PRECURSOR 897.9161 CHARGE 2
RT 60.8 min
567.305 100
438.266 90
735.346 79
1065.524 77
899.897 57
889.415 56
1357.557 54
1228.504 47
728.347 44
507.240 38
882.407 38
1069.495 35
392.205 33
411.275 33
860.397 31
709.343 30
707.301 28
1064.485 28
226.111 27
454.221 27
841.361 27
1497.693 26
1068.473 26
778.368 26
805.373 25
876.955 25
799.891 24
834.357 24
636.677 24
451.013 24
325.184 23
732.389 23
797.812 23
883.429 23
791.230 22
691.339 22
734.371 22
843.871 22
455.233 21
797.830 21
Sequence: GPAVIEC(cam)WFVEDTSGK
Probability: 0.90
Mods: carbamidomethylation on C7; Formula: C80H119N19O26S; Calculated monoisotopic mass: 1793.8294 Da; Mass error: -6.6 ppm; Matched intensity: 43%; Specificity: one end was not made by the enzyme
Annotated peaks: 325.184 b4 | 392.205 y4 | 438.266 b5 | 507.240 y5 | 567.305 b6 | 735.346 y7 | 860.397 y15-18(2+) | 882.407 y8 | 889.415 p-17(2+) | 1068.473 y9 | 1228.504 y10 | 1357.557 y11

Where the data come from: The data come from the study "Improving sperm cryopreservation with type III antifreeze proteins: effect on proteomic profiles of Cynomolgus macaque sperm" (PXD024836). Experimental condition: organism: Macaca fascicularis; material: sperm. Enzyme: trypsin. Instrument for these spectra: timsTOF Pro.